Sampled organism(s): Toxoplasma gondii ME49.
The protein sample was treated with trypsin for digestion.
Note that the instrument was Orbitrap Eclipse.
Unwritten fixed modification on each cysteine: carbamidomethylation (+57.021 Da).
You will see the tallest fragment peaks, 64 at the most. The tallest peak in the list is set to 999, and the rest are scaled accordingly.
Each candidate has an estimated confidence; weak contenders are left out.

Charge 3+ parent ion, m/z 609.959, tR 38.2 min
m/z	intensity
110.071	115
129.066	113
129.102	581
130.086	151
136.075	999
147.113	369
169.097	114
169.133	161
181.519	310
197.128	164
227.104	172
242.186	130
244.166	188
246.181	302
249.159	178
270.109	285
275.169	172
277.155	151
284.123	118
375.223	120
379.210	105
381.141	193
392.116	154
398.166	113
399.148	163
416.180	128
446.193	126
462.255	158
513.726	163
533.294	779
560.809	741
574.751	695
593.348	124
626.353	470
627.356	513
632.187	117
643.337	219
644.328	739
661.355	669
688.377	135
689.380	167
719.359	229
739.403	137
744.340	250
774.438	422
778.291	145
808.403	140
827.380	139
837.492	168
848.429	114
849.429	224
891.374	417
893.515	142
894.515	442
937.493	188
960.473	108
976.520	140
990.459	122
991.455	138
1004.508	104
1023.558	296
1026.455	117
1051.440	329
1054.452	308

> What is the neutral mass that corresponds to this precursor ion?
It is 1826.855 Da, since (m/z − 1.00728) × 3 gives that value.

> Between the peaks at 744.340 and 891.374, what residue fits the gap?
Peak-to-peak difference 147.034; matches methionine (M) with oxidation, residue mass 147.035.

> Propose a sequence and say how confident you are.
- IKEEDEM(ox)YLQGTEVK | 0.99

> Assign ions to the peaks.
129.102 (y1-H2O), 130.086 (y1-NH3), 136.075 (immonium Y), 147.113 (y1), 242.186 (b2), 246.181 (y2), 375.223 (y3), 379.210 (y7-NH3²⁺), 392.116 (internal DEM(ox)), 416.180 (internal QGTE), 446.193 (b7²⁺), 533.294 (y5), 643.337 (y6-H2O), 644.328 (y6-NH3), 661.355 (y6), 744.340 (b6), 774.438 (y7), 827.380 (b7-CH4SO), 891.374 (b7), 937.493 (y8), 1054.452 (b8)

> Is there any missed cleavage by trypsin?
1: after K2.

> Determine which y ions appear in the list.
y1, y2, y3, y5, y6, y7 and y8.

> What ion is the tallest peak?
The peak at m/z 136.075 belongs to immonium Y, i.e. the immonium ion of tyrosine.